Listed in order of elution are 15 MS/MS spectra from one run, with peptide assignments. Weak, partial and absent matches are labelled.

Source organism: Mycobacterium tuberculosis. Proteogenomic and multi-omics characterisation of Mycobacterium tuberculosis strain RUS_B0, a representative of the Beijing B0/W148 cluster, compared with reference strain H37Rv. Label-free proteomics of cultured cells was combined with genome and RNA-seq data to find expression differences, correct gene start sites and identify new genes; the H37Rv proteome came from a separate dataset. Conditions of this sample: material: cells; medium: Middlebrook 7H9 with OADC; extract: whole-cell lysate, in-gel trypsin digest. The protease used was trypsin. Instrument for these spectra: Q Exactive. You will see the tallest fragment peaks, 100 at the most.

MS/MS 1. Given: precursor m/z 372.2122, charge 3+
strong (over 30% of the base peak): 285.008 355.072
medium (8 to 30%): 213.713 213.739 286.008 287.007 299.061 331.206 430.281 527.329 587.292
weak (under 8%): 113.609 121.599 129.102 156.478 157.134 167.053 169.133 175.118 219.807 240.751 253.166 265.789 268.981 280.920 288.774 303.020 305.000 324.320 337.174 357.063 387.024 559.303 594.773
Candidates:
1) LREGMPVGVR via the M+1 peak: 0.85
2) other: 0.15
Measured neutral mass: 1113.615 Da (M+1 peak)
Peak annotations:
175.118: y1
253.166: b2-17
331.206: y3
430.281: y4
527.329: y5
559.303: a5
587.292: b5

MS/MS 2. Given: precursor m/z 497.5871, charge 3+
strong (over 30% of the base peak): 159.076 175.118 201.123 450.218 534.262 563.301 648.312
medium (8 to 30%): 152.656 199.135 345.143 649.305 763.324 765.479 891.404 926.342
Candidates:
1) AVVARTGADNPFDR via the M+2 peak: 0.70
2) AVVARTGADN(+0.98)PFDR via the M+1 peak: 0.10
3) other: 0.20
Measured neutral mass: 1489.739 Da (M+2 peak)
Peak annotations for the first candidate:
159.076: TG internal
175.118: y1
534.262: y4
648.312: y5
649.305: b13-17^2+
763.324: y6
891.404: y8

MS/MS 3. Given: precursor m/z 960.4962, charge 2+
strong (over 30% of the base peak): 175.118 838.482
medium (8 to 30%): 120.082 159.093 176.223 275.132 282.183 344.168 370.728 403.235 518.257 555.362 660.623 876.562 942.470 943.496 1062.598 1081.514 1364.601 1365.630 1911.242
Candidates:
1) LSVVRPADANETAYAWR via the M+1 peak: 0.60
2) other: 0.40
Measured neutral mass: 1918.978 Da (M+1 peak)
Peak annotations:
159.093: Imm-W
175.118: y1
282.183: b3-18
344.168: y2-17
555.362: b5
838.482: b8
1081.514: y9
1364.601: y12

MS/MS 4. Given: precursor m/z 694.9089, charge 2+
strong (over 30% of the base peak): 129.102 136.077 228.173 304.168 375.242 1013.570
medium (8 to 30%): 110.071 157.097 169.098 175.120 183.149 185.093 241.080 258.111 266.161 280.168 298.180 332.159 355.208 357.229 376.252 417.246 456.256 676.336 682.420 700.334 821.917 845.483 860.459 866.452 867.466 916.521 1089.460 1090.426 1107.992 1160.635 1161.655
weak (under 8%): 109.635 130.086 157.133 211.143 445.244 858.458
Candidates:
1) VKFPAYLLTAHK via the M+1 peak: 0.99
Measured neutral mass: 1387.803 Da (M+1 peak)
Peak annotations:
110.071: Imm-H
129.102: y1-18
130.086: y1-17
136.077: Imm-Y
211.143: b2-17
228.173: b2
266.161: y2-18
332.159: PAY internal
355.208: y3
357.229: b3-18
375.242: b3
445.244: PAYL internal
456.256: y4
682.420: y6
845.483: y7
916.521: y8
1013.570: y9
1160.635: y10

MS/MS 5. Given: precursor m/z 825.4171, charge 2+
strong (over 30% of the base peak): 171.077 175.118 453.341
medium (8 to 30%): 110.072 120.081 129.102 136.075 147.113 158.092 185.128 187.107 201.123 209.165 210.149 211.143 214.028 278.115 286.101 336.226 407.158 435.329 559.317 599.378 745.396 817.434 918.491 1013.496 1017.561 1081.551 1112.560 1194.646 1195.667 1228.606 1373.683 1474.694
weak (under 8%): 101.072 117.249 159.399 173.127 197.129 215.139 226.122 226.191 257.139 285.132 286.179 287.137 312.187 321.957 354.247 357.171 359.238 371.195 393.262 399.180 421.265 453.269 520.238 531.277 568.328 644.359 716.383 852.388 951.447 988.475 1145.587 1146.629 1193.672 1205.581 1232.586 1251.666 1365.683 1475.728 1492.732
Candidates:
1) YNELVERGEAALER via the M+1 peak: 0.99
Measured neutral mass: 1648.820 Da (M+1 peak)
Peak annotations:
136.075: Imm-Y
158.092: y1-17
175.118: y1
278.115: b2
287.137: y2-17
407.158: b3
520.238: b4
559.317: y5
745.396: y7
1013.496: y9-17
1112.560: y10-17
1232.586: b11
1474.694: b13

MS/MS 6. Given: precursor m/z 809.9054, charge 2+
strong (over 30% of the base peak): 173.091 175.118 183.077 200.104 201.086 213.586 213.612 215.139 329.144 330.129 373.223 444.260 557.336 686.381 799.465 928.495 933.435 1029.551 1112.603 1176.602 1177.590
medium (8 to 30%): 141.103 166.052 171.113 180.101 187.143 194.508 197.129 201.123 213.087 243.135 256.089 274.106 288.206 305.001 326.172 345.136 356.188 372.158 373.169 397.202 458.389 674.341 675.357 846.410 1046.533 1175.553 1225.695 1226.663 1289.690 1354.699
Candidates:
1) AQ(+0.98)EIM(+15.99)TELEIAPTR: 0.55
2) AQEIM(+15.99)TELEIAPTR via the M+1 peak: 0.40
Measured neutral mass: 1617.796 Da
Peak annotations for the first candidate:
173.091: a2
175.118: y1
183.077: b2-18
201.086: b2
215.139: EI-28 internal
243.135: EI internal
330.129: b3
356.188: y3-17
373.223: y3
444.260: y4
557.336: y5
686.381: y6
799.465: y7
928.495: y8
933.435: b8
1029.551: y9
1175.553: b10
1176.602: y10
1289.690: y11

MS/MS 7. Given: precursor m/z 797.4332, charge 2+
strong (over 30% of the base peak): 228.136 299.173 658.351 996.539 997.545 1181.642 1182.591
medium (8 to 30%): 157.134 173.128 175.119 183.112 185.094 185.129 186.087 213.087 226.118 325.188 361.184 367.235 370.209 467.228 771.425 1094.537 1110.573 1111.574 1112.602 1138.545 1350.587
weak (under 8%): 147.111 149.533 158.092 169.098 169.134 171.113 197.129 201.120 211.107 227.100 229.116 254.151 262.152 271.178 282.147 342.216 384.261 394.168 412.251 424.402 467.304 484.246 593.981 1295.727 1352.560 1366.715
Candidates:
1) INAIANPQ(+0.98)LPTVGER: 0.55
2) INAIAN(+0.98)PQLPTVGER: 0.40
Measured neutral mass: 1592.852 Da
Peak annotations for the first candidate:
157.134: AI-28 internal
158.092: y1-17
175.119: y1
185.129: AI internal
186.087: NA internal
211.107: b2-17
228.136: b2
271.178: a3
282.147: b3-17
299.173: b3
361.184: y3
370.209: NAIA internal
384.261: a4
412.251: b4
658.351: y6
771.425: y7
997.545: y9
1094.537: y10-17
1111.574: y10
1182.591: y11
1366.715: y13

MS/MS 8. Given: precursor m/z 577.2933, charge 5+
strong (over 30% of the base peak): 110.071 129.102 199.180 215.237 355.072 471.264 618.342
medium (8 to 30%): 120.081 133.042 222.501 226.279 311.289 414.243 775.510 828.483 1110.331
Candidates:
1) ILC(+57.02)PC(+57.02)HQSQFDALHFAKPIFGPAAR via the M+1 peak: 0.60
2) other: 0.40
Measured neutral mass: 2881.430 Da (M+1 peak)
Peak annotations:
110.071: Imm-H
120.081: Imm-F
133.042: Imm-C(cam)
199.180: a2
414.243: y4
471.264: y5
618.342: y6
828.483: y8

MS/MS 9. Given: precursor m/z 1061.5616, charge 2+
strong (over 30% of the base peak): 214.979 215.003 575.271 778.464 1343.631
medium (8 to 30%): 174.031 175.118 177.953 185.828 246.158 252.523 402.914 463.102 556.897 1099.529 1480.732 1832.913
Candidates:
1) FPLGLIHPFPKPSDAEEAR via the M+1 peak: 0.90
Measured neutral mass: 2121.109 Da (M+1 peak)
Peak annotations:
175.118: y1
246.158: y2
575.271: y5
778.464: b7
1099.529: y10
1480.732: y13

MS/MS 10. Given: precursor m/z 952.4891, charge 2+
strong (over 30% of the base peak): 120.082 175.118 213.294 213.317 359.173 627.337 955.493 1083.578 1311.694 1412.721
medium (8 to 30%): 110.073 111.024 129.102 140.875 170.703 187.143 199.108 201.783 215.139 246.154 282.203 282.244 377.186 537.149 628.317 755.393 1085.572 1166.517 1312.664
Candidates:
1) AGFTITDIQSLQPHFAR via the M+2 peak: 0.80
2) AGFTITDIQ(+0.98)SLQPHFAR via the M+1 peak: 0.10
Measured neutral mass: 1902.964 Da (M+2 peak)
Peak annotations for the first candidate:
110.073: Imm-H
120.082: Imm-F
175.118: y1
187.143: TI-28 internal
215.139: TI internal
246.154: y2
359.173: b4-18
377.186: b4
627.337: y5
755.393: y6
955.493: y8
1083.578: y9
1311.694: y11
1412.721: y12

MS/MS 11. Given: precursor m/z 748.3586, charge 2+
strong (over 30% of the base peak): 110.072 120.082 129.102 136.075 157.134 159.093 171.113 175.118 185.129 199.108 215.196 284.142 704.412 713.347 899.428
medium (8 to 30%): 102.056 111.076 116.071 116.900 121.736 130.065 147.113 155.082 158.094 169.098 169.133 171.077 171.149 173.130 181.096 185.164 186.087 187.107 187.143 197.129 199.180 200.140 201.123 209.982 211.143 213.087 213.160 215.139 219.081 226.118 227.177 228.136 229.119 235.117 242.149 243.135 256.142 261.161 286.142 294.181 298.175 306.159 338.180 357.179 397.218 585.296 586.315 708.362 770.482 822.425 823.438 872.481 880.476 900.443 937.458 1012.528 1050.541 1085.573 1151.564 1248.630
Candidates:
1) DMPTLDSFLHYR via the M+1 peak: 0.99
Measured neutral mass: 1494.703 Da (M+1 peak)
Peak annotations:
110.072: Imm-H
120.082: Imm-F
136.075: Imm-Y
158.094: y1-17
175.118: y1
219.081: a2
338.180: y2
822.425: y6
937.458: y7
1050.541: y8
1151.564: y9
1248.630: y10

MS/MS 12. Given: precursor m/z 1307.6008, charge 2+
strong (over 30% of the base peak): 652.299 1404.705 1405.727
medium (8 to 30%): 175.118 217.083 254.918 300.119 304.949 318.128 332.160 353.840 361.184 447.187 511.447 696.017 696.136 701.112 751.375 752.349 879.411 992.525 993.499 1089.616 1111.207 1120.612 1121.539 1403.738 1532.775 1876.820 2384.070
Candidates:
1) SETFTTADDNQPSVQIQ(+0.98)VYQGER: 0.65
2) SETFTTADDNQPSVQ(+0.98)IQVYQGER: 0.20
3) other: 0.15
Measured neutral mass: 2613.187 Da
Peak annotations for the first candidate:
175.118: y1
217.083: b2
300.119: b3-18
318.128: b3
361.184: y3
447.187: b4-18
652.299: y5
751.375: y6
993.499: y8
1121.539: y9
1404.705: y12
1532.775: y13

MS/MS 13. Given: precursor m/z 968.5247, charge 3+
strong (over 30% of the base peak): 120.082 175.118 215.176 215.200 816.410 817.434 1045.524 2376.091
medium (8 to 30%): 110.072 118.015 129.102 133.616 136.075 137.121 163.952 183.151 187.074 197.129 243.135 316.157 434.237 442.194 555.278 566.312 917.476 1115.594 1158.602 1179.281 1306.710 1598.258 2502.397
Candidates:
1) GDSVTIIAVDTKPVTVFLGATPIGDATSR via the M+2 peak: 0.60
2) other: 0.40
Measured neutral mass: 2902.552 Da (M+2 peak)
Peak annotations:
120.082: Imm-F
175.118: y1
197.129: PV internal
434.237: y4
442.194: b5-18
555.278: b6-18
816.410: y8
917.476: y9
1045.524: y11
1158.602: y12

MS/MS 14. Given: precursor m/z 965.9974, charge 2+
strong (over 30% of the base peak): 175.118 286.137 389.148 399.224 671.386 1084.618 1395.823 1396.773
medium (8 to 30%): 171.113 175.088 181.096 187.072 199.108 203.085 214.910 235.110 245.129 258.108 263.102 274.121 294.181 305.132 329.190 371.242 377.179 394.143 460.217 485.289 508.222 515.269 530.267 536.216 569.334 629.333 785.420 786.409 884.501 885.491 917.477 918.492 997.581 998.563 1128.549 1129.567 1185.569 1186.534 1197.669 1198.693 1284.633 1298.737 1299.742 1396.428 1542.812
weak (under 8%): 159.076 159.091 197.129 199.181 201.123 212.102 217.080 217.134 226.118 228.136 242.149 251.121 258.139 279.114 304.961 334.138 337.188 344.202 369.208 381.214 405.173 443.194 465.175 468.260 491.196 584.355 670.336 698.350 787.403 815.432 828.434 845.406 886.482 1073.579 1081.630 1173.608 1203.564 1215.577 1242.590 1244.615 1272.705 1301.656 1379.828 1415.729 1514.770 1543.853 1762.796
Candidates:
1) DAVLMVVGC(+57.02)LGSGRWPGR via the M+1 peak: 0.98
Measured neutral mass: 1929.980 Da (M+1 peak)
Peak annotations:
159.076: a2
159.091: Imm-W
175.118: y1
187.072: b2
286.137: b3
329.190: y3
344.202: VLM internal
381.214: b4-18
399.224: b4
515.269: y4
530.267: b5
629.333: b6
671.386: y5
785.420: b8
815.432: y7
1128.549: y10-17
1185.569: y11-17
1284.633: y12-17
1301.656: y12
1415.729: b14
Probable co-eluting peptide: MAADFPTISLVNSVNPVR/2 at m/z 966.01, with b2 203.085, b3 274.121, y3 371.242, b4 389.148, b5 536.216, y5 584.355, y8 884.501, y9 997.581, y10 1084.618, y12 1298.737

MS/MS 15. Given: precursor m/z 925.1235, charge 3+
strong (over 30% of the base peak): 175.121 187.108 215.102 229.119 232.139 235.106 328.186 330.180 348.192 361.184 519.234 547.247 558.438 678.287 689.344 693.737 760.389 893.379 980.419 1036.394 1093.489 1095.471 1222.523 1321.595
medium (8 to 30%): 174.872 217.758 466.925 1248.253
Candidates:
1) ISFIAATNYALDAVVELSSQMADEGR via the M+2 peak: 0.90
Measured neutral mass: 2772.349 Da (M+2 peak)
Peak annotations:
175.121: y1
229.119: LD internal
232.139: y2
235.106: SF internal
328.186: VVE internal
330.180: b3-18
348.192: b3
361.184: y3
547.247: y5
678.287: y6
893.379: y8
980.419: y9
1093.489: y10
1222.523: y11
1321.595: y12